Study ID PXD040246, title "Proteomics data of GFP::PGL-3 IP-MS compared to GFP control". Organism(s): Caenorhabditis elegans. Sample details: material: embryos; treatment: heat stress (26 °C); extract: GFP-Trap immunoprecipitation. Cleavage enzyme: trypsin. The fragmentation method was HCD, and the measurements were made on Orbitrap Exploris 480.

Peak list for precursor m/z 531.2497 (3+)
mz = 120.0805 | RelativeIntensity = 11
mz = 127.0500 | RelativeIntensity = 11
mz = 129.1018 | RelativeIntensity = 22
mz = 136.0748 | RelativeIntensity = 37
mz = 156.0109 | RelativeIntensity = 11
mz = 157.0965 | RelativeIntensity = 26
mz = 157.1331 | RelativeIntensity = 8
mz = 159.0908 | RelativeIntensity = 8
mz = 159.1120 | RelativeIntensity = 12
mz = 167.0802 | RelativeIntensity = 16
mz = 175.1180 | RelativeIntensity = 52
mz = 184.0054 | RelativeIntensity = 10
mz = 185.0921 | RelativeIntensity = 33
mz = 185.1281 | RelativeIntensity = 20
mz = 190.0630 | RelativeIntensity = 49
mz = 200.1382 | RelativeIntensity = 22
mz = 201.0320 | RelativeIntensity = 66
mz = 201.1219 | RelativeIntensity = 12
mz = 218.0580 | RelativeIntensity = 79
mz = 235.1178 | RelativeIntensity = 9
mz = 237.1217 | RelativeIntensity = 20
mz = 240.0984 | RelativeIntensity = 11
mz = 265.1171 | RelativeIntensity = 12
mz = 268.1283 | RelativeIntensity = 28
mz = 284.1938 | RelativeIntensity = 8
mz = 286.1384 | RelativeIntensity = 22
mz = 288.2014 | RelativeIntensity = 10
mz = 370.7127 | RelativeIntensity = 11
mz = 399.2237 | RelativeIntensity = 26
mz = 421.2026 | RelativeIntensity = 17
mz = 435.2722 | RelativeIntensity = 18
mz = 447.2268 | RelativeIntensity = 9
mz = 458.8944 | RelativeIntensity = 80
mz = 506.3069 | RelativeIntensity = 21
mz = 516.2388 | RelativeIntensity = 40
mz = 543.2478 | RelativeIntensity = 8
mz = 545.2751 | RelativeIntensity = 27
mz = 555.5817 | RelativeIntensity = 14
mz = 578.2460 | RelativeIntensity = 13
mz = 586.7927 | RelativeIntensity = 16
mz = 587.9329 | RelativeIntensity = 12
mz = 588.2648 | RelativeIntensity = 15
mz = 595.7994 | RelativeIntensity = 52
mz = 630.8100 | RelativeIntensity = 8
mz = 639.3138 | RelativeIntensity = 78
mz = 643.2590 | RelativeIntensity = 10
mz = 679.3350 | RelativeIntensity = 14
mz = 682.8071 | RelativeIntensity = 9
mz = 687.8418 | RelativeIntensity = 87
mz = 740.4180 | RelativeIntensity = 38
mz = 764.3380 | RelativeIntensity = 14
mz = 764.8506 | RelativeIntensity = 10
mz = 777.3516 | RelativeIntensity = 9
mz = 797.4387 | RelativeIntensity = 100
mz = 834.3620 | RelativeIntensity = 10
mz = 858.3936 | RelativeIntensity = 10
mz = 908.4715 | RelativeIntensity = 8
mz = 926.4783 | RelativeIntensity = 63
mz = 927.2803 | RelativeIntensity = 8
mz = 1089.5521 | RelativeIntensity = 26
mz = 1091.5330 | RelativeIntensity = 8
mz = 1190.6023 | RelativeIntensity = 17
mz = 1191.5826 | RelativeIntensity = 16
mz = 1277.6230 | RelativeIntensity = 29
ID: GC(+57.02)PSTYEGPHAFIR, probability 99%
PTMs: carbamidomethylation on C2
Molecular formula: C70H102N20O21S
Intensity explained: 71%
Backbone bonds with an ion: 11 of 13
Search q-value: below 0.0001
Protein's organism: Caenorhabditis elegans
Explained peaks: y7 797.44 | y12++ 687.84 | y12+++ 458.89 | b2 218.06 | y11++ 639.31 | y8 926.48 | y1 175.12 | y10++ 595.80 | a2 190.06 | y6 740.42 | immonium Y 136.07 | int PS 185.09 | y11 1277.62 | int PST-H2O 268.13 | y9++ 545.28 | y9 1089.55 | int PS-CO 157.10 | y7++ 399.22 | int PST 286.14 | y4 506.31 | int TY-CO 237.12 | y3 435.27 | y10 1190.60 | y10-H2O++ 586.79 | int PS-H2O 167.08 | y12-NH3++ 679.34 | int PSTYE 578.25 | int TY 265.12 | immonium F 120.08 | y6++ 370.71 | y2 288.20 | int PH 235.12 | y8-H2O 908.47